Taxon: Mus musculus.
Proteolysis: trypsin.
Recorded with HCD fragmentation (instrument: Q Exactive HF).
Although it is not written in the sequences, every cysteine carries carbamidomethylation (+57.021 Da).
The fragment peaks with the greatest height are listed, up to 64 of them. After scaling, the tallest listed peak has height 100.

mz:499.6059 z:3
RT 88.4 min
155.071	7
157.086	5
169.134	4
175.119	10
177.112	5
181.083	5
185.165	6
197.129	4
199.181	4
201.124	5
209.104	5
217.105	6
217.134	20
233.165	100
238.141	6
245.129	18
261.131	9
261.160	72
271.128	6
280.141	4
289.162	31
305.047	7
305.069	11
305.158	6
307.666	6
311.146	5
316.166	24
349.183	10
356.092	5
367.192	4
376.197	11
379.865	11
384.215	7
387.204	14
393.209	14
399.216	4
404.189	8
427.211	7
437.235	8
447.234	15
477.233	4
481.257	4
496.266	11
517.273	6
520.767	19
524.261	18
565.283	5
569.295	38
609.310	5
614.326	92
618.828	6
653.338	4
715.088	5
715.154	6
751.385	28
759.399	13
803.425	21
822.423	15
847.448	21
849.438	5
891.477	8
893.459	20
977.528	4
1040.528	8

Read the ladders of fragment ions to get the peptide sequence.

Precursor m/z 499.6059 at 3+ works out to 1495.796 Da neutral mass.

From a start of water plus a proton (19.018), the y ions read from the C-terminal end:
y1 175.119: +156.101 = R
y? 289.162: +114.043 = tentatively N, or G + G
y? 404.189: +115.027 = D
y? 517.273: +113.084 = L/I
y? 614.326: +97.053 = P
y? 751.385: +137.059 = H
y? 822.423: +71.038 = A
y? 893.459: +71.036 = A
y? 1040.528: +147.069 = F
Subtracting the last y ion from MH+: 456.28 = a gap (residues unknown)

Putting the steps together: <gap 456.28>FAAHPLD<gap 114.043>R. This is not a full sequence. L stands for leucine or isoleucine, which have the same mass.

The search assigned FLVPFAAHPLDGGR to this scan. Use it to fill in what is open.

456.28 Da is FLVP, whose residues add up to 456.274.
114.043 Da is GG, whose residues add up to 114.043.
Its calculated mass is 1495.794 Da, and the precursor gives 1495.796.

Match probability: 0.99
Annotation: 175.12 (y_1); 289.16 (y_3); 404.19 (y_4); 517.27 (y_5); 614.33 (y_6); 307.67 (y_6++); 751.39 (y_7); 376.20 (y_7++); 822.42 (y_8); 893.46 (y_9); 447.23 (y_9++); 1040.53 (y_10); 520.77 (y_10++); 569.30 (y_11++); 379.87 (y_11+++); 618.83 (y_12++); 261.16 (b_2); 367.19 (y_7-H2O++); 233.17 (a_2); 169.13 (internal VP-CO); 197.13 (internal VP); 209.10 (internal AH); 217.13 (internal PF-CO); 245.13 (internal PF); 280.14 (internal AAH); 316.17 (internal PFA); 387.20 (internal PFAA); 427.21 (internal FAAH); 524.26 (internal PFAAH)